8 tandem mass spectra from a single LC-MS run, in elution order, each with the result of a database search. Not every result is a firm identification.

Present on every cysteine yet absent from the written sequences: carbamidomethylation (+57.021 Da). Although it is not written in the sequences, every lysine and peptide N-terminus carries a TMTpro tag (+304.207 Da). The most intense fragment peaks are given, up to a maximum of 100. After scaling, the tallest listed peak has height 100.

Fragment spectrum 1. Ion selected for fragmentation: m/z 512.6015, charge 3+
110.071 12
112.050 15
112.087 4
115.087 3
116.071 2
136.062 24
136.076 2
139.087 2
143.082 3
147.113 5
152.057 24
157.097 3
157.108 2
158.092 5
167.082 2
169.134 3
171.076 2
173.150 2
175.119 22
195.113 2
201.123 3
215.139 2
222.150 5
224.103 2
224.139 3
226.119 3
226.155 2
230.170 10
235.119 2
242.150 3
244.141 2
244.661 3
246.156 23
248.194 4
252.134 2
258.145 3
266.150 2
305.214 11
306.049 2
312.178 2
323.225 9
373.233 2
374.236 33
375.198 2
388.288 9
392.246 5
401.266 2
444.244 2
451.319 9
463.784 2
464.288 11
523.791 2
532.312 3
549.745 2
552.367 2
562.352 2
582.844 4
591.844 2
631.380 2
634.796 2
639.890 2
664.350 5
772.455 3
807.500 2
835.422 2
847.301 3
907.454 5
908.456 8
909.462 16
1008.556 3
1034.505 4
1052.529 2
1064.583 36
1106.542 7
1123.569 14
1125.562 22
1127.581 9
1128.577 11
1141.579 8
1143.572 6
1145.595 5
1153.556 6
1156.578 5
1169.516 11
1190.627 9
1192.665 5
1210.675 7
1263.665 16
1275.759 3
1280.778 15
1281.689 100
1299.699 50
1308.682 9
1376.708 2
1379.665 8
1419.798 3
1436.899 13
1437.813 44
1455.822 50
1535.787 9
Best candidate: S(ph)PCKEAR
Chance of being right: 90%
Also possible: nothing close
Annotation: 112.087: Imm-R-NH3, 157.108: y1-H2O, 158.092: y1-NH3, 175.119: y1, 246.156: y2, 305.214: tag ion, 375.198: y3, 523.791: y6-H2O++, 532.312: b4-H3PO4++, 807.500: y4, 1064.583: y6, 1192.665: b5-H3PO4, 1535.787: precursor

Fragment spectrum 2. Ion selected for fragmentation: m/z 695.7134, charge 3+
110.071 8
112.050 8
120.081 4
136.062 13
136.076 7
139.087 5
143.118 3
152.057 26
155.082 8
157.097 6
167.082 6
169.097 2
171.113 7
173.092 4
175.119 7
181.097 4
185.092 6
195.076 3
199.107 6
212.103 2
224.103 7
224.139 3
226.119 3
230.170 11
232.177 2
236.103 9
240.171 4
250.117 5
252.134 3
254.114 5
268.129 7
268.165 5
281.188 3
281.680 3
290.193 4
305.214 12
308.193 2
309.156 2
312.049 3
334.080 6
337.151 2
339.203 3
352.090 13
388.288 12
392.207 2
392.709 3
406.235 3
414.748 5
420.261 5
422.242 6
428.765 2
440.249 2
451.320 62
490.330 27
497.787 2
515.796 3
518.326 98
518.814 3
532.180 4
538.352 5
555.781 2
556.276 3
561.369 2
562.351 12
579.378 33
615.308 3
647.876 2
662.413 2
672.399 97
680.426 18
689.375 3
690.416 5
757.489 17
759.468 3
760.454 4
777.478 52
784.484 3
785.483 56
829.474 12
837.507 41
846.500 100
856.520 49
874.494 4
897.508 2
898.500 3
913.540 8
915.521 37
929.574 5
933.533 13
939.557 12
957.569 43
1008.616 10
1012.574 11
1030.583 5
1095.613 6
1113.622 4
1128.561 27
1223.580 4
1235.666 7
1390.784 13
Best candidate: NVPGLATPSS(ph)PTQK
Chance of being right: 95%
Also possible: nothing close
Annotation: 143.118: internal-GL-CO, 155.082: internal-PG, 157.097: internal-PS-CO, 167.082: internal-PS-H2O, 171.113: internal-GL, 173.092: internal-AT, 181.097: internal-TP-H2O, 185.092: internal-PS, 199.107: internal-TP, 268.165: internal-PGL, 281.680: y2-NH3++, 290.193: y2++, 305.214: tag ion, 334.080: internal-PSS(ph)-H2O, 339.203: internal-PGLA, 352.090: internal-PSS(ph), 440.249: internal-PGLAT, 451.320: y1, 490.330: a2, 515.796: y7-H3PO4++, 518.326: b2, 555.781: y7-H2O++, 556.276: y7-NH3++, 561.369: y2-H2O, 562.351: y2-NH3, 579.378: y2, 615.308: y8++, 662.413: y3-H2O, 672.399: b4, 680.426: y3, 757.489: a5, 759.468: y4-H2O, 760.454: y4-NH3, 777.478: y4, 785.483: b5, 846.500: y5-H3PO4, 856.520: b6, 929.574: a7, 933.533: y6-H3PO4, 939.557: b7-H2O, 957.569: b7, 1030.583: y7-H3PO4, 1128.561: y7

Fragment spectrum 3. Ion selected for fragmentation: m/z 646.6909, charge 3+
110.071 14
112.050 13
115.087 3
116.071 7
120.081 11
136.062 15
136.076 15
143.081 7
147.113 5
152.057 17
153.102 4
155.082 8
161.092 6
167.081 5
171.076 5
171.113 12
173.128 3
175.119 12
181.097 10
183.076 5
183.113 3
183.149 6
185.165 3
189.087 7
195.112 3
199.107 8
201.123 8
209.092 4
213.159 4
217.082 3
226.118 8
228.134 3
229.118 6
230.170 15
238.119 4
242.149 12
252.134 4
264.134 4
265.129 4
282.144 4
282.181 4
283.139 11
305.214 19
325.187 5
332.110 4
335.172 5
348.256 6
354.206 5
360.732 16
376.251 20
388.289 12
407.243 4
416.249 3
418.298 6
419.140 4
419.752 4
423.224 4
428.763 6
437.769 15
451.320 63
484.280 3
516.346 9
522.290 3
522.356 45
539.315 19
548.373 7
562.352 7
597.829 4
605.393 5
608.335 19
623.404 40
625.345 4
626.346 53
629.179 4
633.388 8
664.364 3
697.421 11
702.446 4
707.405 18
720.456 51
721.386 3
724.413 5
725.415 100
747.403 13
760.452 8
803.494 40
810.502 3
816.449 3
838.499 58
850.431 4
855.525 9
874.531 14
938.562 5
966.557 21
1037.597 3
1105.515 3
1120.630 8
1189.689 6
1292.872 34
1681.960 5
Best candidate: AYSVLQAT(ph)PTAK
Chance of being right: 99%
Also possible: nothing close
Annotation: 136.076: Imm-Y, 171.113: internal-PT-CO, 181.097: internal-PT-H2O, 185.165: internal-VL-CO, 199.107: internal-PT, 213.159: internal-VL, 242.149: internal-LQ, 305.214: tag ion, 348.256: a1, 360.732: y4++, 376.251: b1, 437.769: y6-H3PO4++, 451.320: y1, 522.356: y2, 539.315: b2, 605.393: y3-H2O, 608.335: b3-H2O, 623.404: y3, 626.346: b3, 697.421: a4, 702.446: y4-H2O, 707.405: b4-H2O, 720.456: y4, 725.415: b4, 803.494: y5-H3PO4, 810.502: a5, 838.499: b5, 874.531: y6-H3PO4, 938.562: a6, 966.557: b6, 1037.597: b7, 1120.630: b8-H3PO4

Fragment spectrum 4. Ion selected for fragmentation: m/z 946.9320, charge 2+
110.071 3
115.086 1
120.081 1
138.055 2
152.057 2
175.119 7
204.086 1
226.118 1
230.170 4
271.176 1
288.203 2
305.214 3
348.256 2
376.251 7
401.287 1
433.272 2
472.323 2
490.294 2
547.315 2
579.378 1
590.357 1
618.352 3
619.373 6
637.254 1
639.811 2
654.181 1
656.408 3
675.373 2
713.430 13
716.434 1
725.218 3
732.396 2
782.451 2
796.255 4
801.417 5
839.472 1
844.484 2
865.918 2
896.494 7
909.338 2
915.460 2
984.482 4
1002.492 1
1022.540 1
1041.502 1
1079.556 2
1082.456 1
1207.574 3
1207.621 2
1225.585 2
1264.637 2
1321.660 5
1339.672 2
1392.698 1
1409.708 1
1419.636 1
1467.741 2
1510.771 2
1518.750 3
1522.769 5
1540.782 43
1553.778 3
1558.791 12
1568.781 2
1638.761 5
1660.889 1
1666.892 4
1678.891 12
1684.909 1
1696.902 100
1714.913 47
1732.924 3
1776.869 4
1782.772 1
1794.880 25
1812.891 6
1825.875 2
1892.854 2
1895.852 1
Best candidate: AGGGAGGS(ph)GGS(ph)GPSAILR
Chance of being right: 99%
Also possible: nothing close
Annotation: 175.119: y1, 271.176: y2-NH3, 288.203: y2, 305.214: tag ion, 348.256: a1, 376.251: b1, 401.287: y3, 433.272: b2, 472.323: y4, 490.294: b3, 547.315: b4, 590.357: a5, 618.352: b5, 656.408: y6, 675.373: b6, 713.430: y7, 732.396: b7, 782.451: y8-H3PO4, 801.417: b8-H3PO4, 839.472: y9-H3PO4, 896.494: y10-H3PO4, 915.460: b10-H3PO4, 1082.456: b11-H3PO4, 1419.636: y17-H3PO4, 1892.854: precursor

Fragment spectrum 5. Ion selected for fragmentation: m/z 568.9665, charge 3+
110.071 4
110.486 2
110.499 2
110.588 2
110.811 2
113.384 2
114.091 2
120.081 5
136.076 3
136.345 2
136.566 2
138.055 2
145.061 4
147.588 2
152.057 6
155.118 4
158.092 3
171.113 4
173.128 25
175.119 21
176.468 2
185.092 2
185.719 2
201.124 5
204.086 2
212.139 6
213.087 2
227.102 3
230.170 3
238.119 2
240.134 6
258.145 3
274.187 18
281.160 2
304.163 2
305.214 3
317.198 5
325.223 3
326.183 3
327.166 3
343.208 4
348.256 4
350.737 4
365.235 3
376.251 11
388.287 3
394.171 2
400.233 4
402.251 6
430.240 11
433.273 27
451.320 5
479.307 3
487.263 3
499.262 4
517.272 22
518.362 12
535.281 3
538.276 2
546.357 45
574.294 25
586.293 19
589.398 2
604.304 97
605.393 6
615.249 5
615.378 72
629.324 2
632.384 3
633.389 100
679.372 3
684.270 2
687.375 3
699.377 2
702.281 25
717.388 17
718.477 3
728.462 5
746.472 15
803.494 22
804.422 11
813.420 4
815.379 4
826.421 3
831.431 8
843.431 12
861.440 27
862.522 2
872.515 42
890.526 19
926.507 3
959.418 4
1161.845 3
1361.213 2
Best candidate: AGLSLGSISSSS(ph)VR
Chance of being right: 90%
Also possible: AGLSLGSISSS(ph)SVR [5%]
Annotation (first sequence): 145.061: internal-GS, 158.092: y1-NH3, 171.113: internal-GL, 173.128: internal-LS-CO, 175.119: y1, 201.124: internal-LS, 240.134: internal-GLS-H2O, 258.145: internal-GLS, 274.187: y2, 305.214: tag ion, 343.208: y3-H3PO4, 348.256: a1, 376.251: b1, 430.240: y4-H3PO4, 433.273: b2, 517.272: y5-H3PO4, 518.362: a3, 546.357: b3, 604.304: y6-H3PO4, 605.393: a4, 615.249: y5, 615.378: b4-H2O, 633.389: b4, 684.270: y6-H2O, 702.281: y6, 717.388: y7-H3PO4, 718.477: a5, 728.462: b5-H2O, 746.472: b5, 803.494: b6, 804.422: y8-H3PO4, 861.440: y9-H3PO4, 872.515: b7-H2O, 890.526: b7, 959.418: y9

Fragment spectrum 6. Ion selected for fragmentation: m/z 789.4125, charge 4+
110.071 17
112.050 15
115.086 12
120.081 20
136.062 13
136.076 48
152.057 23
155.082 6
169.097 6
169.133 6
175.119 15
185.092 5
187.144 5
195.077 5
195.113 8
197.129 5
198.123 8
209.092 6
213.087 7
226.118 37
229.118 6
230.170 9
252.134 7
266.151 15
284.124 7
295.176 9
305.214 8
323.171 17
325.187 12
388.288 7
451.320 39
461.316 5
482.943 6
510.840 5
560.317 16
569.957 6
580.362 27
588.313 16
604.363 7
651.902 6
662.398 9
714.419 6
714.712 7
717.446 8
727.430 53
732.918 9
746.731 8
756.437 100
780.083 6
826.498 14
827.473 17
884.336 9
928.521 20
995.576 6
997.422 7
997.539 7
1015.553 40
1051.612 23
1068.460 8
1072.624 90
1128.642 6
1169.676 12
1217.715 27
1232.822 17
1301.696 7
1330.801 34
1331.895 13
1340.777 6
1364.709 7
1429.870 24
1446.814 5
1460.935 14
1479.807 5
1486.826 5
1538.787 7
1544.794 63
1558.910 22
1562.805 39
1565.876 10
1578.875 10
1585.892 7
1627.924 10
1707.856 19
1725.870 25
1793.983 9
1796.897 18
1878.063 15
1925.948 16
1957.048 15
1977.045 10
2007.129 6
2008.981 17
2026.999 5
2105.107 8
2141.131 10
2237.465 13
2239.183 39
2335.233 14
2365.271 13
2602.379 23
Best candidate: RPLGNFT(ph)PPPTYAETLSTAPVASQVR
Chance of being right: 98%
Also possible: nothing close
Annotation: 120.081: Imm-F, 136.076: Imm-Y, 175.119: y1, 305.214: tag ion, 461.316: b1, 560.317: y5, 732.918: b11-H3PO4++, 756.437: y7, 827.473: y8, 928.521: y9, 997.539: y10-H2O, 1015.553: y10, 1072.624: b7-H3PO4, 1128.642: y11, 1169.676: b8-H3PO4, 1364.709: b9, 1544.794: b11-H2O, 1562.805: b11, 1707.856: b12-H2O, 1725.870: b12, 1796.897: b13, 1925.948: b14, 2008.981: b15-H2O, 2026.999: b15

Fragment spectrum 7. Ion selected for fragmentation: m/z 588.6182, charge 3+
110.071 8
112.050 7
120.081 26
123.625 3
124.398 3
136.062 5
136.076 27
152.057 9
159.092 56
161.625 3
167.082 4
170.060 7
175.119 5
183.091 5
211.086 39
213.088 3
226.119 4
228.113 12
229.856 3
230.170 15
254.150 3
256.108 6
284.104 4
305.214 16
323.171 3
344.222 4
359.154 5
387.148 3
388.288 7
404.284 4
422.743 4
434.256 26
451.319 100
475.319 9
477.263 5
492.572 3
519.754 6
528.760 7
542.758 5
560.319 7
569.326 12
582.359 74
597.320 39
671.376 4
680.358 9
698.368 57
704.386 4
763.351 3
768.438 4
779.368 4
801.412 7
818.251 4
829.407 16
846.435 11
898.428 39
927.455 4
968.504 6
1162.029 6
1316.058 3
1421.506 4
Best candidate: EYTMS(ph)WMK
Chance of being right: 99%
Also possible: nothing close
Annotation: 136.076: Imm-Y, 159.092: Imm-W, 305.214: tag ion, 434.256: b1, 451.319: y1, 569.326: a2, 582.359: y2, 597.320: b2, 680.358: b3-H2O, 698.368: b3, 768.438: y3, 801.412: a4, 829.407: b4, 898.428: b5-H3PO4, 968.504: y5-H3PO4

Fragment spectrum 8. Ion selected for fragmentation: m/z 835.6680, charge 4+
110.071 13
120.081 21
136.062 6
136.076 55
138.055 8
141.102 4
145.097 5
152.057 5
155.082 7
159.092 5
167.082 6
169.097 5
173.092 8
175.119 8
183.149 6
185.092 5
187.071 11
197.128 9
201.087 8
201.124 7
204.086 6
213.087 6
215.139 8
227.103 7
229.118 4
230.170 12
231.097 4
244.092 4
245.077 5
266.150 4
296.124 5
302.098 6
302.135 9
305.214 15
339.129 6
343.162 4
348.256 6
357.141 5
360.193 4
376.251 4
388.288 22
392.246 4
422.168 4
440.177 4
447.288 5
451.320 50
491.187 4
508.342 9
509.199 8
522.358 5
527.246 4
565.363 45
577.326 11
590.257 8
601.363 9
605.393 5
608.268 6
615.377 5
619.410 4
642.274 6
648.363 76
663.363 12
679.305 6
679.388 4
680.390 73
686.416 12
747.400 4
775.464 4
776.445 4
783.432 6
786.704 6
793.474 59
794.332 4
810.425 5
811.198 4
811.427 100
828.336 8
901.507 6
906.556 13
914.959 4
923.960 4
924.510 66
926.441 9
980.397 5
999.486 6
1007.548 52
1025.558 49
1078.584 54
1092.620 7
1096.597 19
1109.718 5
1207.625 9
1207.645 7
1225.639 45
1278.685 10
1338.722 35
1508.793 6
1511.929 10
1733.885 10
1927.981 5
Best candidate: TGNAYLTAELST(ph)PDGSVADGEILDNK
Chance of being right: 50%
Also possible: TGNAYLTAELS(ph)TPDGSVADGEILDNK [40%]; TGNAYLTAELSTPDGS(ph)VADGEILDNK [5%]
Annotation (first sequence): 136.076: Imm-Y, 145.097: internal-TA-CO, 155.082: internal-TA-H2O, 173.092: internal-TA, 185.092: internal-PD-CO, 187.071: internal-AD, 197.128: internal-LT-H2O, 201.087: internal-AE, 201.124: internal-LS, 213.087: internal-PD, 215.139: internal-LT, 229.118: internal-LD, 244.092: internal-ADG, 302.098: internal-DGE, 302.135: internal-TAE, 305.214: tag ion, 343.162: internal-LDN, 357.141: internal-PDGS, 451.320: y1, 527.246: internal-PDGSVA, 565.363: y2, 577.326: b3, 648.363: b4, 663.363: y3-NH3, 680.390: y3, 775.464: y4-H2O, 776.445: y4-NH3, 783.432: a5, 793.474: y4, 811.427: b5, 906.556: y5, 924.510: b6, 1007.548: b7-H2O, 1025.558: b7, 1078.584: b8-H2O, 1092.620: y7, 1096.597: b8, 1207.625: b9-H2O, 1207.645: y8, 1225.639: b9, 1278.685: y9, 1338.722: b10, 1508.793: b12-H3PO4, 1733.885: y14

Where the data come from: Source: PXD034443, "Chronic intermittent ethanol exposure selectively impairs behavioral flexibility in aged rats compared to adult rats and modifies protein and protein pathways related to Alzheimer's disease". The sample was taken from Rattus norvegicus. The sample: material: hippocampus; time: young adult (8 weeks old at start); extract: phosphopeptide enrichment; tmt mix: ethanol gavage and water gavage rats; fraction: 10. Protease used: trypsin. The instrument in this experiment was Q Exactive HF.